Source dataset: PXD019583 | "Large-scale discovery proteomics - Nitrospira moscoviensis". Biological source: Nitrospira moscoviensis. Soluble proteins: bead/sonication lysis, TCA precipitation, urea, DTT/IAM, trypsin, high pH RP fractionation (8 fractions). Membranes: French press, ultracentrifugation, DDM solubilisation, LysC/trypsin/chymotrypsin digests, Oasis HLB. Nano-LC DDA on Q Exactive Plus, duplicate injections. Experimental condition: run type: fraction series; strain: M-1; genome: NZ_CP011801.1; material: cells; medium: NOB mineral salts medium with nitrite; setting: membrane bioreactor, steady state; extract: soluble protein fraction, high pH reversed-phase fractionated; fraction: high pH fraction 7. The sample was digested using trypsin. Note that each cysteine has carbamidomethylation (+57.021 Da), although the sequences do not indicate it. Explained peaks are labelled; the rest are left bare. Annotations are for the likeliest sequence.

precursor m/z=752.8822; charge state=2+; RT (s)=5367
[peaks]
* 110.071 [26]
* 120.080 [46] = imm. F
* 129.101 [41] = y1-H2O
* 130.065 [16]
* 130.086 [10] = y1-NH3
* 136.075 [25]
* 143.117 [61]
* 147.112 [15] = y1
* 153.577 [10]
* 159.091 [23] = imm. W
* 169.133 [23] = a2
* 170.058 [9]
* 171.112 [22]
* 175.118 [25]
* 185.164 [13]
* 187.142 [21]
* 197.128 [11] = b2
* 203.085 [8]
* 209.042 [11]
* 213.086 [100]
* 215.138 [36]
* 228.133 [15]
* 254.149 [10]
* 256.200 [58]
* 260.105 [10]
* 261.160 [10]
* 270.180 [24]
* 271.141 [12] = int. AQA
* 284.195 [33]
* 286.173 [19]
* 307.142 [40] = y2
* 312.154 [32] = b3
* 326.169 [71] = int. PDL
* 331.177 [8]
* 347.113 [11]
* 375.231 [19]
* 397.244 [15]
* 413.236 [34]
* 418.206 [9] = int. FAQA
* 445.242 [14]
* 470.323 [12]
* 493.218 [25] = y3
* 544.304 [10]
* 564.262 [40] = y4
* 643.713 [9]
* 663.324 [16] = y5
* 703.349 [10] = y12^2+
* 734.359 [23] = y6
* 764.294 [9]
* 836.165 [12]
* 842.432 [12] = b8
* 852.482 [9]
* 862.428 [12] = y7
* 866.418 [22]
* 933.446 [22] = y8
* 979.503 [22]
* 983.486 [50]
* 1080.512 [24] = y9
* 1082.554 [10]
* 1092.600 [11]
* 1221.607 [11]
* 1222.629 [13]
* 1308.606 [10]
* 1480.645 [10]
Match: VPDLFAQAVAWCK
Assignment confidence: confident
Formula: C70H105N17O18S
Calculated mass: 1503.7544 Da
Precursor error: -3.0 ppm
Share of listed intensity explained: 37%
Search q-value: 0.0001
Protein: Uncharacterized protein (NITMOv2_0187, A0A0K2G7N8)
Residues: 97-109
Protein's organism: Nitrospira moscoviensis
Precursor neutral mass: 1503.750 Da
Stretches of unproven order: none